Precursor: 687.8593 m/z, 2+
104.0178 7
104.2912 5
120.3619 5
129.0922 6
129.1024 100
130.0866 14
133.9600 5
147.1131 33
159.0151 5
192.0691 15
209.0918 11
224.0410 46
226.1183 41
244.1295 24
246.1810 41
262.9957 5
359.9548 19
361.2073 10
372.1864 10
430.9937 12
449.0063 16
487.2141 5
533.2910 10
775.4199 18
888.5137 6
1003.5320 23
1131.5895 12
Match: DKQDILETADVK - 0.99
Mods: none | Chemical formula: C58H99N15O23 | Monoisotopic mass: 1373.7038 Da | Mass error: +0.2 ppm | Explained intensity: 68% | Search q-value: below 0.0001 | From protein: Lon protease 1 (lon1, P37945) | Precursor neutral mass: 1373.704 Da | Residues whose order the peaks leave open: D1-K2, L6-E7, T8-A9
Ion assignments: y1 = 147.1131, y2 = 246.1810, y3 = 361.2073, y5 = 533.2910, y7 = 775.4199, y9 = 1003.5320, y10 = 1131.5895, b2 = 244.1295, b3 = 372.1864, b4 = 487.2141, y1-H2O = 129.1024, y1-NH3 = 130.0866, b2-H2O = 226.1183

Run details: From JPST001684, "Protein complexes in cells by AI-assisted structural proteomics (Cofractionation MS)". This one is from Bacillus subtilis subsp. subtilis str. 168. Sample conditions: strain: 168. Proteolysis was carried out with trypsin. For these measurements the instrument was Q Exactive.